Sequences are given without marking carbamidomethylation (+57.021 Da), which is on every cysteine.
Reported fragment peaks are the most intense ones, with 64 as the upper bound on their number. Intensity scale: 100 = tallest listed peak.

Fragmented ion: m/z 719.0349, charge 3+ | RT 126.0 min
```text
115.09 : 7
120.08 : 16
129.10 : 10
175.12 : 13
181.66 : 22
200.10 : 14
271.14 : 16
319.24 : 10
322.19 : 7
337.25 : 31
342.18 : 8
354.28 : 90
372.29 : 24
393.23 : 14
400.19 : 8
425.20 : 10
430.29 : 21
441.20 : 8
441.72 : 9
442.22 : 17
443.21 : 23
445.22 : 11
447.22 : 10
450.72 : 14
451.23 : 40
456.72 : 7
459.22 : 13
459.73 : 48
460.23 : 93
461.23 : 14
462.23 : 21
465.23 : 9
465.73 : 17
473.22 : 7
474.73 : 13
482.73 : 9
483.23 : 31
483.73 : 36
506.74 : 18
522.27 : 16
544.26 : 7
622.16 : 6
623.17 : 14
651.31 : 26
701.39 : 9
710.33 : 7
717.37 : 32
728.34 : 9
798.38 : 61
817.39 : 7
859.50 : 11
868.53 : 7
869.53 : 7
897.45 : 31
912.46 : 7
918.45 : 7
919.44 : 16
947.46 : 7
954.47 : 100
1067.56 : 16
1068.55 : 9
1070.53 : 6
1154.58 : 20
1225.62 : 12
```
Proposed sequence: AAGAAMATTALASLGVFEEAFR (confidence 99%)
Theoretical neutral mass: 2154.0779 Da
Error: +2.3 ppm
Intensity explained: 35%
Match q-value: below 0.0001
Neutral mass: 2154.083 Da
Order not shown by the fragments: A1-G3, T8-A10
Peaks accounted for: 175.12 [y1 +R], 322.19 [y2 +F], 393.23 [y3 +A], 522.27 [y4 +E], 651.31 [y5 +E], 798.38 [y6 +F], 897.45 [y7 +V], 954.47 [y8 +G], 1067.56 [y9 +L], 1154.58 [y10 +S], 1225.62 [y11 +A], 200.10 [b3 +AAG], 271.14 [b4 +A], 342.18 [b5 +A], 473.22 [b6 +M], 544.26 [b7 +A], 817.39 [b10 +TTA], 728.34 [b9-H2O], 912.46 [b11-H2O], 1070.53 [b13-H2O], 115.09 [a2], 445.22 [a6], 120.08 [immonium F]

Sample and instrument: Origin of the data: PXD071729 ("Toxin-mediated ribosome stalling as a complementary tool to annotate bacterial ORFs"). The sample was obtained from Mycobacterium tuberculosis H37Rv. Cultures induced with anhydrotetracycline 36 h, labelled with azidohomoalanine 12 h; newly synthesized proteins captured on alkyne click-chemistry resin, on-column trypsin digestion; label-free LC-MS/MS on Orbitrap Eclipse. Digestion was done with trypsin. Note that the instrument was Orbitrap Eclipse.